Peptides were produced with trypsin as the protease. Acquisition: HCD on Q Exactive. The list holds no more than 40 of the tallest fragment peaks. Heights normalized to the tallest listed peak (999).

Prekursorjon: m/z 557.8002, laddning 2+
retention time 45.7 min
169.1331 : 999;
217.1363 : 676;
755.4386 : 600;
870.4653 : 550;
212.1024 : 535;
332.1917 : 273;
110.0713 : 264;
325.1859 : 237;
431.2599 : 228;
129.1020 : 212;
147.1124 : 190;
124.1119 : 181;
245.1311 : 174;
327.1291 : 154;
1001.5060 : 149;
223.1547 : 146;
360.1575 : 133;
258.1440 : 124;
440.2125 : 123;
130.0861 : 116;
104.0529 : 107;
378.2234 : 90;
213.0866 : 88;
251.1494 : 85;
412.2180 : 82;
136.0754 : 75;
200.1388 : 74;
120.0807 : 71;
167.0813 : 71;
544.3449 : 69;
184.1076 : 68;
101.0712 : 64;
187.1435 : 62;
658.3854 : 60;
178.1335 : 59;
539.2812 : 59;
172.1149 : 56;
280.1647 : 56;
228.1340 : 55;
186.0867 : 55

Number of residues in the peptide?
10 amino acid residues.

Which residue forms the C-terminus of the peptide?
It is lysine (K).

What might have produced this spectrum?
IMDPNIVGQK - 99%

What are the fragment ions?
- a2, 217.1363
- y7, 755.4386
- y8, 870.4653
- internal PN, 212.1024
- y3, 332.1917
- internal PNI, 325.1859
- y4, 431.2599
- y1-H2O, 129.1020
- y1, 147.1124
- b2, 245.1311
- internal DPN, 327.1291
- y9, 1001.5060
- b3, 360.1575
- y2-NH3, 258.1440
- internal DPNI, 440.2125
- y1-NH3, 130.0861
- imm. M, 104.0529
- y7^2+, 378.2234
- internal DP, 213.0866
- internal NI-CO, 200.1388
- y5, 544.3449
- internal PN-CO, 184.1076
- imm. Q, 101.0712
- y6, 658.3854
- internal NI, 228.1340
- internal GQ, 186.0867

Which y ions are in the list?
y1, y3, y4, y5, y6, y7, y8 and y9.